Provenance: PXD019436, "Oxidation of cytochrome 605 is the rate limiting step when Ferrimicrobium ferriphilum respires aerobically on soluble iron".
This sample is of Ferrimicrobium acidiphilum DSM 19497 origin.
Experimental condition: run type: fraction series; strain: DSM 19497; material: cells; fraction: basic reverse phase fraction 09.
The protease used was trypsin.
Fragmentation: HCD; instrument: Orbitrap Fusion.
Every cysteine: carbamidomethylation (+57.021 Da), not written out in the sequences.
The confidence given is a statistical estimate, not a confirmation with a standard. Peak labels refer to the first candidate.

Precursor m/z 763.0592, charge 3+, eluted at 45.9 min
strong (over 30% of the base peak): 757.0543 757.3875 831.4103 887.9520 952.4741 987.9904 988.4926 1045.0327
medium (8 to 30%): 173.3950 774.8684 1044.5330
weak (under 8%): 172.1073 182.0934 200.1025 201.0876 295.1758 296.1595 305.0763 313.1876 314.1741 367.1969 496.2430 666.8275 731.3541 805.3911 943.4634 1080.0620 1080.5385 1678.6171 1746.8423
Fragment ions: {"172.11": "a2", "182.09": "b2-H2O", "200.10": "b2", "201.09": "int(AE)", "295.18": "b3-H2O", "296.16": "b3-NH3", "313.19": "b3", "367.20": "b4-NH3", "496.24": "b5-NH3", "666.83": "y11++", "731.35": "y12++", "757.05": "prec-H2O+++", "757.39": "prec-NH3+++", "774.87": "y13++", "805.39": "y6", "831.41": "y14++", "887.95": "y15++", "943.46": "y16-H2O++", "952.47": "y16++", "987.99": "y17++", "988.49": "y17++ isotope", "1044.53": "y18++", "1045.03": "y18++ isotope", "1080.06": "y19++"}
Putative peptide: QALAEIISQ[Deamidated]VEALDMDEVRR, probability 0.98
Modifications: deamidation on Q9
Error: +1.4 ppm
Backbone bonds with an ion: 10 of 19
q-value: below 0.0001
Protein's organism: Ferrimicrobium acidiphilum